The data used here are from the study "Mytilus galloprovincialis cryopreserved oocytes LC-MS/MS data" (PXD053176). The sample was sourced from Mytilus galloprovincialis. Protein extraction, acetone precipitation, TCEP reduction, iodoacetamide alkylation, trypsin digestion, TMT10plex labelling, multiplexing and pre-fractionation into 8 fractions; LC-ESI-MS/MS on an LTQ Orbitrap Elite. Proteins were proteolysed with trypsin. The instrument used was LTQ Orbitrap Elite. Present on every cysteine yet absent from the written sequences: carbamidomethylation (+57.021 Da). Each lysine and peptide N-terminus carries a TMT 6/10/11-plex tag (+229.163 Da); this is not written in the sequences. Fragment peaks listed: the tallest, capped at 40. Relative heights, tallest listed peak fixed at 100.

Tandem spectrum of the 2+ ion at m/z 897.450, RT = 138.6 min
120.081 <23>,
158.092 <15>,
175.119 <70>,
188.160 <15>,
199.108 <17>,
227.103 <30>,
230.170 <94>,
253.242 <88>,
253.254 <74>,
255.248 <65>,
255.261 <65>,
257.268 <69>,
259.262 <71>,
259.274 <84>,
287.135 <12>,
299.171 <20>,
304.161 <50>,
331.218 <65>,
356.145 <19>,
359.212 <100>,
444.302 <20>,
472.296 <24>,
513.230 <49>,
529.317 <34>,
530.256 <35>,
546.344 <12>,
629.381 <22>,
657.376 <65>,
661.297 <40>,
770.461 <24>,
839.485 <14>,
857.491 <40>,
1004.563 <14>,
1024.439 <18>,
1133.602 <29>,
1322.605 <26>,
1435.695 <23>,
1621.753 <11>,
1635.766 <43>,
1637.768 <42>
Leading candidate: EIGQLSFEMPEER (confident, 99%)
Theoretical neutral mass: 1792.8868 Da
Protein match: AFG3 family protein (MGAL_10B040840, A0A8B6DJM9)
Protein's organism: Mytilus galloprovincialis
Residues the ladder does not order: P10-E11
Peak annotations:
120.081 <23> Imm-F,
158.092 <15> y1-NH3+,
175.119 <70> y1+,
188.160 <15> unknown,
199.108 <17> PE-CO internal,
227.103 <30> PE internal,
230.170 <94> cleaved tag,
253.242 <88> unknown,
253.254 <74> unknown,
255.248 <65> unknown,
255.261 <65> unknown,
257.268 <69> unknown,
259.262 <71> unknown,
259.274 <84> unknown,
287.135 <12> y2-NH3+,
299.171 <20> IGQ internal,
304.161 <50> y2+,
331.218 <65> a1+,
356.145 <19> PEE internal,
359.212 <100> b1+,
444.302 <20> a2+,
472.296 <24> b2+,
513.230 <49> y4-NH3+,
529.317 <34> b3+,
530.256 <35> y4+,
546.344 <12> unknown,
629.381 <22> a4+,
657.376 <65> b4+,
661.297 <40> y5+,
770.461 <24> b5+,
839.485 <14> b6-H2O+,
857.491 <40> b6+,
1004.563 <14> b7+,
1024.439 <18> y8+,
1133.602 <29> b8+,
1322.605 <26> y11+,
1435.695 <23> y12+,
1621.753 <11> unknown,
1635.766 <43> unknown,
1637.768 <42> unknown